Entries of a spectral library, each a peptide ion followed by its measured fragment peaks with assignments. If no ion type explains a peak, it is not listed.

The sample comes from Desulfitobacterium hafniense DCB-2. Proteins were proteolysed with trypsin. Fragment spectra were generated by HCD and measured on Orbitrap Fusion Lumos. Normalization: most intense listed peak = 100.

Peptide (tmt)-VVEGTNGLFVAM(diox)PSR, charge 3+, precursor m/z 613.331
[120.082,60] "Imm-F"
[175.120,22] "y(1)"
[219.151,15] "int FV-CO"
[230.171,20] "intact tag"
[235.076,9] "int AM(diox)"
[247.146,11] "int FV"
[329.240,23] "b(1)"
[342.180,42] "y(3)-NH3"
[359.206,28] "y(3)"
[428.310,37] "b(2)"
[522.238,12] "y(4)"
[557.354,27] "b(3)"
[593.275,77] "y(5)"
[692.344,48] "y(6)"
[715.423,20] "b(5)"
[829.467,18] "b(6)"
[839.413,100] "y(7)"
[868.482,8] "b(7)-H2O"
[886.489,78] "b(7)"
[999.573,24] "b(8)"
Est. probability: 90%

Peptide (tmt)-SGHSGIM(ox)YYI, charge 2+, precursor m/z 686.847
[110.072,14] "Imm-H"
[136.076,50] "Imm-Y"
[230.171,10] "intact tag"
[258.146,3] "int SGI"
[283.113,13] "int M(ox)Y-CO"
[289.209,2] "a(1)"
[295.167,7] "y(2)"
[311.108,4] "int M(ox)Y"
[317.204,4] "b(1)"
[318.150,2] "int GIM(ox)"
[319.168,60] "b(5)-H2O 2+"
[328.174,100] "b(5) 2+"
[374.226,17] "b(2)"
[375.711,4] "b(6)-H2O 2+"
[384.716,46] "b(6) 2+"
[405.182,2] "int SGIM(ox)"
[449.229,5] "b(7)-H2O 2+"
[458.234,54] "y(3)"
[483.291,16] "a(3)"
[511.286,29] "b(3)"
[570.323,6] "a(4)"
[580.307,2] "b(4)-H2O"
[598.318,17] "b(4)"
[627.345,6] "a(5)"
[637.329,8] "b(5)-H2O"
[655.340,48] "b(5)"
[740.429,22] "a(6)"
[768.424,21] "b(6)"
[851.462,12] "b(7)-CH4SO"
[915.460,6] "b(7)"
Est. probability: 99%

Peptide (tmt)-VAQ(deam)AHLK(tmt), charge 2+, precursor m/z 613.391
[110.072,25] "Imm-H"
[209.104,6] "int AH"
[223.157,5] "int HL-CO"
[230.171,100] "intact tag"
[251.152,7] "int HL"
[301.245,30] "a(1)"
[322.191,2] "int AHL"
[329.241,34] "b(1)"
[338.148,6] "int Q(deam)AH"
[369.214,3] "b(5) 2+"
[372.284,5] "a(2)"
[376.278,45] "y(1)"
[400.279,17] "b(2)"
[409.186,8] "int AQ(deam)AH"
[489.364,38] "y(2)"
[501.328,12] "a(3)"
[529.322,50] "b(3)"
[572.364,8] "a(4)"
[600.360,39] "b(4)"
[626.423,27] "y(3)"
[697.461,20] "y(4)"
[709.424,15] "a(5)"
[737.419,37] "b(5)"
[822.508,4] "a(6)"
[826.503,9] "y(5)"
[850.504,14] "b(6)"
[897.541,26] "y(6)"
Est. probability: 99%

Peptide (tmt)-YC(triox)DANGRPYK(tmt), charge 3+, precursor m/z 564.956
[112.088,6] "Imm-R-NH3"
[136.076,11] "Imm-Y"
[214.131,7] "int GR"
[230.172,85] "intact tag"
[318.702,13] "y(3) 2+"
[328.175,11] "int NGR"
[365.241,32] "a(1)"
[376.278,35] "y(1)"
[393.236,71] "b(1)"
[396.753,5] "y(4) 2+"
[399.212,11] "int ANGR"
[425.264,31] "y(5) 2+"
[473.773,7] "y(6)-NH3 2+"
[482.285,34] "y(6) 2+"
[509.292,7] "y(7)-NH3 2+"
[517.805,46] "y(7) 2+"
[539.343,26] "y(2)"
[544.231,4] "b(2)"
[566.806,9] "y(8)-NH3 2+"
[575.318,51] "y(8) 2+"
[636.396,100] "y(3)"
[659.259,43] "b(3)"
Est. probability: 90%

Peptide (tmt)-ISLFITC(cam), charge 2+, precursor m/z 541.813
[120.082,25] "Imm-F"
[133.044,18] "Imm-C(cam)"
[179.049,95] "y(1)"
[230.172,23] "intact tag"
[262.087,7] "y(2)-H2O"
[280.098,46] "y(2)"
[315.261,12] "a(1)"
[343.257,21] "b(1)"
[402.294,6] "a(2)"
[412.278,7] "b(2)-H2O"
[430.289,53] "b(2)"
[515.379,22] "a(3)"
[525.362,12] "b(3)-H2O"
[662.447,25] "a(4)"
[690.442,100] "b(4)"
[775.535,4] "a(5)"
[803.527,16] "b(5)"
Est. probability: 95%